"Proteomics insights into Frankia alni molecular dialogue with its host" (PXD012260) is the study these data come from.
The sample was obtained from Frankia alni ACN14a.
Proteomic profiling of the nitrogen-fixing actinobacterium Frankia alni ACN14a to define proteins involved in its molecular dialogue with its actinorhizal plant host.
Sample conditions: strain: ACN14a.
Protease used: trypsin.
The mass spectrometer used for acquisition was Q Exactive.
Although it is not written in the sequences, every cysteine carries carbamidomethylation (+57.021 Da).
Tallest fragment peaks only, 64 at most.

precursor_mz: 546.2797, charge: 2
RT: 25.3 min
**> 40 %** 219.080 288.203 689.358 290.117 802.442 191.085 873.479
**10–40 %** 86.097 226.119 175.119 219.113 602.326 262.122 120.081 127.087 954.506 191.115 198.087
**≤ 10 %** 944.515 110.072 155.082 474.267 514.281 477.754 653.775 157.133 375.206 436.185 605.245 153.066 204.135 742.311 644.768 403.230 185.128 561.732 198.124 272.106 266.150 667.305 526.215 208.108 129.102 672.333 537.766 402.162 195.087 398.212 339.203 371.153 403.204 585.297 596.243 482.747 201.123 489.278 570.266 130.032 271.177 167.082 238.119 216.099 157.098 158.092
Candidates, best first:
- M[+15.9949]AAISQADIR, confident, 99%
Formula: C44H78N14O16S | Theoretical neutral mass: 1090.5441 Da | Precursor mass error: +0.7 ppm | Intensity explained: 81% | Bonds covered: 9 of 9 | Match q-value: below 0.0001 | Source protein: Transketolase (TK) (tktB, Q0RP63) | Organism: Frankia alni | Residues the ladder does not order: none
Explained peaks: b2+ 219.08, y2+ 288.20, y6+ 689.36, b3+ 290.12, y7+ 802.44, a2+ 191.09, y8+ 873.48, imm. L/I 86.10, b3-CH4SO+ 226.12, y1+ 175.12, y5+ 602.33, a3+ 262.12, SQ-H2O internal 198.09, y9+ 944.52, b2-CH4SO+ 155.08, y4+ 474.27, parent-CH4SO++ 514.28, AI-CO internal 157.13, a4+ 375.21, y3+ 403.23, AI internal 185.13, b3-H2O+ 272.11, y6-NH3+ 672.33, parent-NH3++ 537.77, SQAD internal 402.16, b4-CH4SO+ 339.20, b4+ 403.20, y5-NH3+ 585.30, IS internal 201.12, y2-NH3+ 271.18, SQ internal 216.10, y1-NH3+ 158.09